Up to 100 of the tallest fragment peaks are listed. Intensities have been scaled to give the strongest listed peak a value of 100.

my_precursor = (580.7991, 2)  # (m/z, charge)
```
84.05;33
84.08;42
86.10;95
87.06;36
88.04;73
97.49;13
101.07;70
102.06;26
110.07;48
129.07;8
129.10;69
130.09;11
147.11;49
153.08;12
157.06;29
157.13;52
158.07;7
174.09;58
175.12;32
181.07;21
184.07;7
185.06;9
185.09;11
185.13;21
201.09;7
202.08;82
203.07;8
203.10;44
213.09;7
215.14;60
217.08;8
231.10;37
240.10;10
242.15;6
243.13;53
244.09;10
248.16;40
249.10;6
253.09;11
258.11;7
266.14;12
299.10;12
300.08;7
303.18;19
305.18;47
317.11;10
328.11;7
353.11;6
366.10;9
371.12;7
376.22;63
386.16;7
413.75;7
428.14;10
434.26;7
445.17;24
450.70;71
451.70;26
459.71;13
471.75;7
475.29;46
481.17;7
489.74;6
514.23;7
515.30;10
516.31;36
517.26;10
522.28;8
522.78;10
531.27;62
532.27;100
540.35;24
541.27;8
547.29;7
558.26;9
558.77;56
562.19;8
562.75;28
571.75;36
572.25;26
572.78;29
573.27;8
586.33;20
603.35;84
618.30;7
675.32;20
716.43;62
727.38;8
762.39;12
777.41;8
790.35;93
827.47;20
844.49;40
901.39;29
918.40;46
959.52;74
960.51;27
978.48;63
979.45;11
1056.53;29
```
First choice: NSDQIQVAGTK
Est. probability: 99%
Modified residues: none; Monoisotopic mass: 1159.5833 Da; Precursor mass error: +0.3 ppm; Bonds covered: 9 of 10; Protein: SMC5-SMC6 complex localization factor protein 2 (SLF2, Q8IX21); Residues: 422-432; Protein's organism: Homo sapiens; Order not shown by the fragments: N1-S2
Peak labels: 147.11 = y1, 248.16 = y2, 305.18 = y3, 376.22 = y4, 475.29 = y5, 603.35 = y6, 716.43 = y7, 844.49 = y8, 959.52 = y9, 202.08 = b2, 317.11 = b3, 445.17 = b4, 129.10 = y1-H2O, 130.09 = y1-NH3, 827.47 = y8-NH3, 413.75 = y8-H2O++, 471.75 = y9-NH3++, 184.07 = b2-H2O, 185.06 = b2-NH3, 299.10 = b3-H2O, 300.08 = b3-NH3, 428.14 = b4-NH3, 87.06 = a1, 174.09 = a2, 84.05 = imm. Q-NH3, 84.08 = imm. K-NH3, 86.10 = imm. L/I, 88.04 = imm. D, 101.07 = imm. Q

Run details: The sample comes from Homo sapiens. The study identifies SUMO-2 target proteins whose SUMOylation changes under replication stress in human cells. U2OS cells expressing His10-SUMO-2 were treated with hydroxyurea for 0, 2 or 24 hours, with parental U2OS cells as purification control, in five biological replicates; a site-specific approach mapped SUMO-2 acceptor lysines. The sample: strain: U2OS; treatment: hydroxyurea; time: 24 h; extract: His10-SUMO-2 conjugate purification (denaturing). The protease here was trypsin. The data were collected using HCD fragmentation.